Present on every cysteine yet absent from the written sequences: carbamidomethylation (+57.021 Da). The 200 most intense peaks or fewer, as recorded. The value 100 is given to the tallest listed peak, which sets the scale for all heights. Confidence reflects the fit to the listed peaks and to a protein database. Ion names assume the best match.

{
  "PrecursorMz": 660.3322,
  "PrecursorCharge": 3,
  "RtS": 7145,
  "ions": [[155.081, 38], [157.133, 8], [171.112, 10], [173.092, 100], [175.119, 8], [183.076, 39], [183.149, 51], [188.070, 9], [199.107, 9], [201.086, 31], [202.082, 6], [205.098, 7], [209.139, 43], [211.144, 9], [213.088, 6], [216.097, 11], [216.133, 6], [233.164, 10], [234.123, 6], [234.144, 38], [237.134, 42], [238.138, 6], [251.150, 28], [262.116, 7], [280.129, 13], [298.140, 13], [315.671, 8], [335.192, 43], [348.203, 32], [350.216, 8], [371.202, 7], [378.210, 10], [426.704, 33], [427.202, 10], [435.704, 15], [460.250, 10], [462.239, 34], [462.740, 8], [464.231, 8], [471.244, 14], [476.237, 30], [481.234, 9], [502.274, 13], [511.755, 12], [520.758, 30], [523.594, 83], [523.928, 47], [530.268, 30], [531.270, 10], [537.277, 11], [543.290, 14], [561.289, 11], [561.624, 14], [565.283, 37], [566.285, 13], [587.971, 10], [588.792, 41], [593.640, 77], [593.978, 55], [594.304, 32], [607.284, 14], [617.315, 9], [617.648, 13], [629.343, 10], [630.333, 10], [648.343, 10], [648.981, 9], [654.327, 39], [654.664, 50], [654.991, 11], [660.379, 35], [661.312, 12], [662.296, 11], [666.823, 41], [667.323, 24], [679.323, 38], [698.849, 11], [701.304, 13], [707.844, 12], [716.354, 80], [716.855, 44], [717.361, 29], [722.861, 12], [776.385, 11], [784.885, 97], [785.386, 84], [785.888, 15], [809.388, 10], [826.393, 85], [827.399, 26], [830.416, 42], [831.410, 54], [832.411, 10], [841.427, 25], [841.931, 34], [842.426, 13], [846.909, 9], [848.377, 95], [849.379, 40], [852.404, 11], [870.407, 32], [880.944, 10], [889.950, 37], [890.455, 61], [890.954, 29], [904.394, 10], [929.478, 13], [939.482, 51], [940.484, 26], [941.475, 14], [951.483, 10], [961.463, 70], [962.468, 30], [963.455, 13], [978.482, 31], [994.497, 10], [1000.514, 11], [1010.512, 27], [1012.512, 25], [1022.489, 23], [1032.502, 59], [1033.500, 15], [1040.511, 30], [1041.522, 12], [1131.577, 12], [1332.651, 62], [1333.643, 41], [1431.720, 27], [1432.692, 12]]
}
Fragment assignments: no assignments
Candidate sequences: unidentified

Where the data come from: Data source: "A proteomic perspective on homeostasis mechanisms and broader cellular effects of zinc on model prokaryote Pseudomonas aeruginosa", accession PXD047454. Material from Pseudomonas aeruginosa PAO1 was analysed. Recorded for this sample: material: cells; medium: M9 minimal medium; time: 16 h (mid-log phase). Proteolysis: trypsin. Mass spectrometer used: Q Exactive.